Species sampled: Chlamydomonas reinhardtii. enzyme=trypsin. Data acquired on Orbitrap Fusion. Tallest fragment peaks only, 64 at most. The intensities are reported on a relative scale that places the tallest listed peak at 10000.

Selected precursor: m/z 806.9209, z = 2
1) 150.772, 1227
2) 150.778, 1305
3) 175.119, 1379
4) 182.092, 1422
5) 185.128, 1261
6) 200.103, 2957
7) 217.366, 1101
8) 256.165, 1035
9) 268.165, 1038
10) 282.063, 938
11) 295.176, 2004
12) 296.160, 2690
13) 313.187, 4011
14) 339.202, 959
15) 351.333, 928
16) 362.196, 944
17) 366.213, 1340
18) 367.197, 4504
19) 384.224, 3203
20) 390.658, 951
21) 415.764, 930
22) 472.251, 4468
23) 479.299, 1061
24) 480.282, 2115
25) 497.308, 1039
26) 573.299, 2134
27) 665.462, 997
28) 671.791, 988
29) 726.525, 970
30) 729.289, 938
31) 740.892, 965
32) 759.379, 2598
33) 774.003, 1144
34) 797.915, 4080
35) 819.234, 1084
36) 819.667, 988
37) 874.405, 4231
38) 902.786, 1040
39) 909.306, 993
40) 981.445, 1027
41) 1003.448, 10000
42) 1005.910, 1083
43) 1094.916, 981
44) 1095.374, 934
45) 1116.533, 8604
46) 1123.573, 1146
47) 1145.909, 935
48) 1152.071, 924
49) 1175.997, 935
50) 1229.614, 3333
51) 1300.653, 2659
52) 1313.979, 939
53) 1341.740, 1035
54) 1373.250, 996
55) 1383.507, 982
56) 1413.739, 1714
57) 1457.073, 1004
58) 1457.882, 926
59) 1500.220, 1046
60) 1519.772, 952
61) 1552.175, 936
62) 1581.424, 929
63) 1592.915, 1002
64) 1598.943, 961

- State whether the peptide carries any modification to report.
  No, none.

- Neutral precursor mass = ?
  Applying (m/z − 1.00728) × 2 yields 1611.827 Da.

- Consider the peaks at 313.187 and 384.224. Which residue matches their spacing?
  With a residue mass of 71.037, alanine (A) matches the gap of 71.037.

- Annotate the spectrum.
  175.119	y1 +R
472.251	y4 +PAE
573.299	y5 +T
759.379	y6 +W
874.405	y7 +D
1003.448	y8 +E
1116.533	y9 +I
1229.614	y10 +L
1300.653	y11 +A
1413.739	y12 +L
200.103	b2 +QA
313.187	b3 +L
384.224	b4 +A
497.308	b5 +L
182.092	b2-H2O
295.176	b3-H2O
296.160	b3-NH3
366.213	b4-H2O
367.197	b4-NH3
479.299	b5-H2O
480.282	b5-NH3
1123.573	b10-H2O
797.915	parent-H2O²⁺
185.128	AL internal
256.165	ALA internal

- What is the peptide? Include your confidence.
  QALALIEDWTPAER (confident)

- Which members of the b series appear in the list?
  b2, b3, b4 and b5.

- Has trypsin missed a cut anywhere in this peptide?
  None.